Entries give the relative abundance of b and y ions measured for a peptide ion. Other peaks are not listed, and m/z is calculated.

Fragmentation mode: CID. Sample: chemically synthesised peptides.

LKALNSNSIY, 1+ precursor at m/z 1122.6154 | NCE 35
<peaks>
1009.531 (30) = y9,
941.541 (999) = b9,
881.436 (30) = y8,
828.457 (210) = b8,
810.399 (110) = y7,
741.425 (140) = b7,
697.315 (40) = y6,
627.382 (80) = b6,
583.272 (10) = y5,
540.350 (70) = b5,
496.240 (10) = y4,
426.307 (30) = b4
</peaks>

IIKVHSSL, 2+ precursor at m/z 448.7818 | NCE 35
<peaks>
783.472 (110) = y7,
765.462 (60) = b7,
678.430 (80) = b6,
670.388 (999) = y6,
591.398 (180) = b5,
542.293 (120) = y5,
454.339 (40) = b4,
443.225 (60) = y4,
392.240 (400) = y7++,
383.235 (440) = b7++,
355.270 (20) = b3,
339.719 (60) = b6++,
335.698 (110) = y6++,
306.166 (60) = y3,
227.673 (30) = b4++,
227.175 (230) = b2,
219.134 (70) = y2,
132.102 (20) = y1
</peaks>

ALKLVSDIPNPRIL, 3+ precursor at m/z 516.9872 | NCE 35
<peaks>
840.519 (450) = b8,
822.520 (20) = y7,
727.435 (120) = b7,
709.436 (350) = y6,
682.917 (30) = y12++,
652.888 (20) = b12++,
618.869 (20) = y11++,
612.408 (70) = b6,
526.311 (20) = b10++,
525.376 (40) = b5,
498.340 (200) = y4,
469.289 (40) = b9++,
420.763 (140) = b8++,
411.763 (60) = y7++,
364.221 (20) = b7++,
355.221 (999) = y6++,
249.674 (20) = y4++
</peaks>

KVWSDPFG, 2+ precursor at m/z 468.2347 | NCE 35
<peaks>
860.430 (67) = b7,
713.362 (821) = b6,
708.299 (311) = y6,
616.309 (577) = b5,
522.219 (333) = y5,
501.282 (155) = b4,
435.187 (155) = y4,
430.719 (999) = b7++,
414.250 (444) = b3,
357.184 (400) = b6++,
320.160 (555) = y3,
228.171 (155) = b2,
223.108 (89) = y2
</peaks>

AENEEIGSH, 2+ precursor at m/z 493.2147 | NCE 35
<peaks>
830.353 (10) = b8,
785.342 (999) = y7,
743.321 (40) = b7,
686.299 (220) = b6,
671.299 (230) = y6,
573.215 (200) = b5,
542.257 (260) = y5,
457.696 (200) = y8++,
444.173 (160) = b4,
413.214 (390) = y4,
393.175 (280) = y7++,
336.153 (20) = y6++,
315.130 (80) = b3,
300.130 (609) = y3,
271.632 (10) = y5++,
243.109 (40) = y2,
201.087 (310) = b2,
156.077 (70) = y1
</peaks>

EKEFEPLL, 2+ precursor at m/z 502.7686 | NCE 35
<peaks>
873.435 (190) = b7,
760.351 (10) = b6,
747.392 (50) = y6,
663.298 (280) = b5,
618.350 (30) = y5,
534.256 (60) = b4,
471.281 (250) = y4,
438.247 (100) = y7++,
437.221 (509) = b7++,
387.187 (60) = b3,
380.679 (30) = b6++,
342.239 (999) = y3,
332.153 (50) = b5++,
258.145 (40) = b2,
245.186 (80) = y2
</peaks>

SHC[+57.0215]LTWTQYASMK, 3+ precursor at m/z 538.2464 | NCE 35
<peaks>
1014.471 (40) = y8,
886.388 (30) = b7,
828.392 (220) = y7,
785.340 (150) = b6,
763.350 (10) = y12++,
733.813 (999) = b12++,
727.344 (350) = y6,
694.820 (20) = y11++,
668.293 (130) = b11++,
624.777 (180) = b10++,
614.805 (20) = y10++,
599.286 (549) = y5,
589.258 (150) = b9++,
558.263 (140) = y9++,
507.727 (539) = b8++,
498.213 (310) = b4,
443.697 (300) = b7++,
436.222 (180) = y4,
414.700 (260) = y7++,
393.174 (140) = b6++,
385.129 (80) = b3,
365.185 (130) = y3,
364.176 (70) = y6++,
300.134 (50) = b5++,
278.153 (20) = y2,
225.098 (50) = b2
</peaks>

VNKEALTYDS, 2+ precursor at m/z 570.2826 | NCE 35
<peaks>
1040.490 (50) = y9,
1034.515 (30) = b9,
926.447 (190) = y8,
919.488 (250) = b8,
798.352 (60) = y7,
756.425 (400) = b7,
669.309 (60) = y6,
655.377 (809) = b6,
598.272 (220) = y5,
542.293 (310) = b5,
520.748 (30) = y9++,
517.761 (999) = b9++,
485.188 (490) = y4,
471.256 (90) = b4,
460.248 (30) = b8++,
384.140 (190) = y3,
342.214 (30) = b3,
221.077 (140) = y2,
214.119 (70) = b2
</peaks>